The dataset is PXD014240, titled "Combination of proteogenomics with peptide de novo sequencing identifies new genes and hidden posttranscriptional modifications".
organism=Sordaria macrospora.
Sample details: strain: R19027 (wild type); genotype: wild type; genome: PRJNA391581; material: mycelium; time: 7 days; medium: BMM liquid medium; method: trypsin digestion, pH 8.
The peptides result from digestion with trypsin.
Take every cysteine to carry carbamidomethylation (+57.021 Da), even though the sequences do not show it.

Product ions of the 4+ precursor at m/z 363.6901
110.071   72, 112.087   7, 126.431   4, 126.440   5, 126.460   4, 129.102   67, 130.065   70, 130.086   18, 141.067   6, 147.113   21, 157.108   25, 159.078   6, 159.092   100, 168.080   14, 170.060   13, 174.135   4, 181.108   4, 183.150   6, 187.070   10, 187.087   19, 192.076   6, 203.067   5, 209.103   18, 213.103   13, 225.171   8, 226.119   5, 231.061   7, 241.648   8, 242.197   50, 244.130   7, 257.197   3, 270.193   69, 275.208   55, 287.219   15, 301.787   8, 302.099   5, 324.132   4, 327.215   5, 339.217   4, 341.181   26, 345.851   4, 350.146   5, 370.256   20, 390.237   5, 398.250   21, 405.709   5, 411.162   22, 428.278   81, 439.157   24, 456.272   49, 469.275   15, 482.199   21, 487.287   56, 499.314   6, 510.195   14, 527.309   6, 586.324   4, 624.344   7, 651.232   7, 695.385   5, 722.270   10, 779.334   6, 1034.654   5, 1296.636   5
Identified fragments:
y1+ +K: 147.113
y2+ +K: 275.208
y3+ +D: 390.237
y4+ +P: 487.287
y5+ +H: 624.344
y6+ +A: 695.385
y7++ +D: 405.709
b2+ +RL: 270.193
b3+ +W: 456.272
b4+ +A: 527.309
y1-H2O+: 129.102
y1-NH3+: 130.086
y2-H2O+: 257.197
y4-H2O+: 469.275
a2+: 242.197
a3+: 428.278
a4+: 499.314
internal AD-CO: 159.078
internal AH-CO: 181.108
internal AD: 187.070
internal DD-CO: 203.067
internal AH: 209.103
internal DD: 231.061
internal DK: 244.130
internal ADD: 302.099
internal DAH: 324.132
internal PDK: 341.181
internal HPD: 350.146
internal DDAH: 439.157
Imm-H: 110.071
Imm-R-NH3: 112.087
Imm-W: 159.092
What it could be:
1) RLWADDAHPDKK (99%)
Modifications: none; Precursor mass error: -0.3 ppm; Source protein: Kinase (SMACR_01035, A0A8S8ZUU4); Location: 160-171; Measured neutral mass: 1450.731 Da; Residues whose order the peaks leave open: R1-L2